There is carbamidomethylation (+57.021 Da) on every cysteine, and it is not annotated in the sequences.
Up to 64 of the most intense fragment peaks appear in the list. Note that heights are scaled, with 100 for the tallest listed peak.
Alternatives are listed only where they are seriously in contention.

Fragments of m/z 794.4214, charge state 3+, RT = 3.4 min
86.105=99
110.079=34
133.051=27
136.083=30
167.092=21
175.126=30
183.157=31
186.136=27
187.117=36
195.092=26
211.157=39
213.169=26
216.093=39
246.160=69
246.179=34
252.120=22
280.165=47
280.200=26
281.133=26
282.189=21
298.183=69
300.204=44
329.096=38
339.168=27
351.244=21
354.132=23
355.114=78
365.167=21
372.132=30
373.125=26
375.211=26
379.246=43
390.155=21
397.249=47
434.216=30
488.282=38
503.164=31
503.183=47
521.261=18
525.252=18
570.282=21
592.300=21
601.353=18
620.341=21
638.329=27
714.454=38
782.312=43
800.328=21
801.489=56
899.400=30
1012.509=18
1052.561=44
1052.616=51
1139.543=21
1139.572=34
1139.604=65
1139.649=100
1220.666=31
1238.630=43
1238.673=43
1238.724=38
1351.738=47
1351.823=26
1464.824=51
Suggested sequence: QTCMPLSVLLVSGGHSLILEAR [0.99]
Chemical formula: C103H177N29O31S2
Calculated mass: 2380.2607 Da
Share of listed intensity explained: 33%
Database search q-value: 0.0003
Measured neutral mass: 2380.242 Da
Order taken from the database: Q1-C3, M4-V8, G13-H15, A21-R22
Interpreted peaks: 246.160 = y2 | 375.211 = y3 | 488.282 = y4 | 601.353 = y5 | 714.454 = y6 | 801.489 = y7 | 1052.561 = y10 | 1139.604 = y11 | 1238.673 = y12 | 1351.738 = y13 | 1464.824 = y14 | 390.155 = b3 | 1220.666 = y12-H2O | 372.132 = b3-H2O | 373.125 = b3-NH3 | 503.183 = b4-H2O | 800.328 = b7-H2O | 899.400 = b8-H2O | 1012.509 = b9-H2O | 397.249 = internal PLSV

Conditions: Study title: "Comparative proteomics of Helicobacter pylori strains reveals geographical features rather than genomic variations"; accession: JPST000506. The sample: organism: Helicobacter pylori. The peptides come from proteins digested with trypsin.